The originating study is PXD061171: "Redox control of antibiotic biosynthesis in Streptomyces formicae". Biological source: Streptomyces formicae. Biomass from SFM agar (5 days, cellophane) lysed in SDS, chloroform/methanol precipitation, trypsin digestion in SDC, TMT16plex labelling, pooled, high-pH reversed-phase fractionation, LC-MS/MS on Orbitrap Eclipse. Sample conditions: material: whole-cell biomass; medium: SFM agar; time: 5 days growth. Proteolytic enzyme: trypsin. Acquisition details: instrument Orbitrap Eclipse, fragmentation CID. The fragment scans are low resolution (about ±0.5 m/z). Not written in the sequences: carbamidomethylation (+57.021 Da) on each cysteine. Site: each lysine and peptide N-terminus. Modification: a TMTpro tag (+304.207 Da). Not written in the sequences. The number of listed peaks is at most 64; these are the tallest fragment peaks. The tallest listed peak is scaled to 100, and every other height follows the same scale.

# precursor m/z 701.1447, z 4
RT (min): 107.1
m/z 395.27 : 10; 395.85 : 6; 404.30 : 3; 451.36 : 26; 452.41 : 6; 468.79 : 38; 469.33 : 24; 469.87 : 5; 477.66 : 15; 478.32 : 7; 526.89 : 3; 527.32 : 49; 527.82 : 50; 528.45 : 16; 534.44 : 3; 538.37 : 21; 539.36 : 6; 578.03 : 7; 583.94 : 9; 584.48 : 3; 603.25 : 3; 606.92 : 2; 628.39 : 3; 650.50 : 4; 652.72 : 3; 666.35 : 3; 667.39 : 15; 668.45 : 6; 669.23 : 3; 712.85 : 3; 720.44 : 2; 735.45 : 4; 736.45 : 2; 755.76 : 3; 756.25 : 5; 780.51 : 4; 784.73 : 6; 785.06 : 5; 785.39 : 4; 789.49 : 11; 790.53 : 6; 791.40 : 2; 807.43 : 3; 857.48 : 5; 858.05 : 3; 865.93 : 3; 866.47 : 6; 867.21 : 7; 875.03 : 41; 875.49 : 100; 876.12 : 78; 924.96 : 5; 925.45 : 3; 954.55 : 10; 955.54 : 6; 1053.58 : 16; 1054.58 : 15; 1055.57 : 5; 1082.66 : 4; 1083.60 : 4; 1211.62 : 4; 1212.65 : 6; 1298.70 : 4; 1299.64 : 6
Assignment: TGASVSFVPAQDPIISFLESK
Confidence in the match: very strong
Molecular formula: C116[13C]14H207N25[15N]4O38
Monoisotopic mass: 2800.5508 Da
Precursor error: -0.4 ppm
Backbone bonds with an ion: 9 of 20
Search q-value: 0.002
Protein: Alpha-glucosides-binding periplasmic protein AglE (KY5_3136, A0A291Q9P4)
Protein positions: 93-113
Observed mass: 2800.550 Da
Order taken from the database: T1-A3, S4-V5, P9-F17
Fragment annotation: y1 = 451.36, y1 13C = 452.41, b8++ = 527.32, b3 = 534.44, y2 = 538.37, y2 13C = 539.36, y3 = 667.39, y3 13C = 668.45, b5 = 720.44, y4 = 780.51, b6-H2O = 789.49, b6-H2O 13C = 790.53, b6 = 807.43, y13++ = 875.03, b7 = 954.55, b7 13C = 955.54, b8 = 1053.58